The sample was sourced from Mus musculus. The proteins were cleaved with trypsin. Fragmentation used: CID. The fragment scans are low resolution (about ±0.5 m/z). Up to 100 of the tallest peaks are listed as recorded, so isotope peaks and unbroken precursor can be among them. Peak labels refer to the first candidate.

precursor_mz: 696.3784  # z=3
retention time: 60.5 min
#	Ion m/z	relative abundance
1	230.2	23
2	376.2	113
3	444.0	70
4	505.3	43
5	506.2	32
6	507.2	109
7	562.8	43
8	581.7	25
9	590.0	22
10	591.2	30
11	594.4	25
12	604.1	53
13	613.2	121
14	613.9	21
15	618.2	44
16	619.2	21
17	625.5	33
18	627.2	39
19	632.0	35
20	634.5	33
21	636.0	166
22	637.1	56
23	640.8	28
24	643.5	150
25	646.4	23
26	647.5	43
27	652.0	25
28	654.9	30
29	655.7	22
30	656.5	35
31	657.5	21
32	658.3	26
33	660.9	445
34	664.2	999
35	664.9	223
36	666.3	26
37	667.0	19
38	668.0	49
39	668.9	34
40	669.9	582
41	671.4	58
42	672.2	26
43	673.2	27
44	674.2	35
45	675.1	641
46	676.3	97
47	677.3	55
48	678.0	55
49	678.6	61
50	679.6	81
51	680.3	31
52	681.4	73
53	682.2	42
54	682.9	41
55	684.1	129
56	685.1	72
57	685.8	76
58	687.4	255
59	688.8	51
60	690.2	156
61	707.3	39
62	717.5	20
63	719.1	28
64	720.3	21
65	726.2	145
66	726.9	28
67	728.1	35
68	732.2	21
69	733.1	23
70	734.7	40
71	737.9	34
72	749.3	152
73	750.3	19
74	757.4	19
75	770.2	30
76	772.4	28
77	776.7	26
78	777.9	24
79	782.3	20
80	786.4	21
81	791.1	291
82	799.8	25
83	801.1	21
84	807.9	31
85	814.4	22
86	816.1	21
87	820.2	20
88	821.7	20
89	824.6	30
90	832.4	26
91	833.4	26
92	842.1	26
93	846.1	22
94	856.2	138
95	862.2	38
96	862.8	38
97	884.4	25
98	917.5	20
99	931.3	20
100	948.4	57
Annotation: y1 (376.2); y2 (507.2); y3 (636.0); y4 (749.3); b4 (681.4); b9++ (613.2); b10++ (669.9); b11++ (726.2); b12++ (791.1); b13++ (856.2); b4-NH3 (664.2); b10-H2O++ (660.9); y3 iso1 (637.1); b4 iso1 (682.2); y4 iso1 (750.3)
Call: (tmt)-ANHEIDTNTLLEMK(tmt)
P(correct): 99%
Not ruled out: none close
PTMs: a TMT 6/10/11-plex tag on the N-terminus and a TMT 6/10/11-plex tag on K14
Molecular formula: C84[13C]8H153N21[15N]2O29S
Mass error: -0.0 ppm
Backbone bonds with an ion: 6 of 13
Protein match: Double zinc ribbon and ankyrin repeat-containing protein 1 (Dzank1, Q8C008)
Residues: 22-35
Organism: Mus musculus